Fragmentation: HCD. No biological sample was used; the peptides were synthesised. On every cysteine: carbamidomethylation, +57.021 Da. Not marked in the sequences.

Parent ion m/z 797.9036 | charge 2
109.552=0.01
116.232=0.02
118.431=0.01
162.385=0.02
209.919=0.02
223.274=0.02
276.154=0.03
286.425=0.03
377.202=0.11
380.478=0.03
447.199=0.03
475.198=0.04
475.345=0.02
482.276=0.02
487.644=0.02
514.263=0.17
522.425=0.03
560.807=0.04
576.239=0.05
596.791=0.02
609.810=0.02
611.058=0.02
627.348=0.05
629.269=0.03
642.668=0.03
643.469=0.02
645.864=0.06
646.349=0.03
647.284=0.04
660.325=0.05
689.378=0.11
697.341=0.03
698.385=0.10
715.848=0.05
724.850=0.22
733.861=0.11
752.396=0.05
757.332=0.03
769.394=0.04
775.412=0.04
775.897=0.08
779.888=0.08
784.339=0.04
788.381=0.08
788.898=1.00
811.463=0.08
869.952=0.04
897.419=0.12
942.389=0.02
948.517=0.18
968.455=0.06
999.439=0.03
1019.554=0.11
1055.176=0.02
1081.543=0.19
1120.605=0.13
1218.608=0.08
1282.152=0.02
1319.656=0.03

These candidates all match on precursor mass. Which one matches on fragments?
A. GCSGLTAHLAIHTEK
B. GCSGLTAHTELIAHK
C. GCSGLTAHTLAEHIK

A, namely GCSGLTAHLAIHTEK.

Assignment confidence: almost certain, 99%
Fragment matches:
276.154,y(2)
377.202,y(3)
447.199,a(5)
475.198,b(5)
514.263,y(4)
560.807,y(10)++
576.239,b(6)
609.810,b(12)++
627.348,y(5)
629.269,b(7)-H2O
645.864,y(12)++
647.284,b(7)
660.325,b(13)++
689.378,y(13)++
698.385,y(6)
715.848,b(14)-H2O++
724.850,b(14)++
769.394,y(14)++
784.339,b(8)
788.898,precursor-H2O++
811.463,y(7)
897.419,b(9)
948.517,y(8)
968.455,b(10)
1019.554,y(9)
1081.543,b(11)
1120.605,y(10)
1218.608,b(12)
1319.656,b(13)